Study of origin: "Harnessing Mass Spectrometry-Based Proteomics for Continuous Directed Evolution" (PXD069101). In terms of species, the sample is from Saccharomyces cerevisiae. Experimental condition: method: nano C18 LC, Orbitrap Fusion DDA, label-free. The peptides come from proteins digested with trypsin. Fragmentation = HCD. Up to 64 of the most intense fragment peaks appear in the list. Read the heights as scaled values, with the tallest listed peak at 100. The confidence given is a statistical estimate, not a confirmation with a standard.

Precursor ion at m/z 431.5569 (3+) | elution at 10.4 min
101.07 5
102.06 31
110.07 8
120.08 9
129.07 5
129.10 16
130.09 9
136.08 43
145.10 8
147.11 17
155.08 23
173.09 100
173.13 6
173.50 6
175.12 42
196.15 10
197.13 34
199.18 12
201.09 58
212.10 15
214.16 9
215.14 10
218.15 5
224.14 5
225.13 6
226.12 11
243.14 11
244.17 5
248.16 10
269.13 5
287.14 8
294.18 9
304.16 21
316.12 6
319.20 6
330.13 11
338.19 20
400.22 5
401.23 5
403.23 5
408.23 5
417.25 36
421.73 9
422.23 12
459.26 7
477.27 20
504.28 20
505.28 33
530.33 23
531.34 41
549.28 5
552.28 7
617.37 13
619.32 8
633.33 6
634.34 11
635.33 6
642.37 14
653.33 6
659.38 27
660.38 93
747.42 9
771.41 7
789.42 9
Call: SLHVDTYGTATK (prob. 98%)
Modifications: none
Chemical formula: C56H89N15O20
Theoretical neutral mass: 1291.6408 Da
Error: +6.2 ppm
Explained intensity: 16%
Backbone bonds with an ion: 7 of 11
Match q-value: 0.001
Specificity: one end was not made by the enzyme
Order taken from the database: S1-H3, V4-D5, G8-T9
Assigned peaks: 147.11 y1; 248.16 y2; 319.20 y3; 477.27 y5; 338.19 b3; 552.28 b5; 653.33 b6; 129.10 y1-H2O; 130.09 y1-NH3; 459.26 y5-H2O; 173.13 a2; 110.07 immonium H; 136.08 immonium Y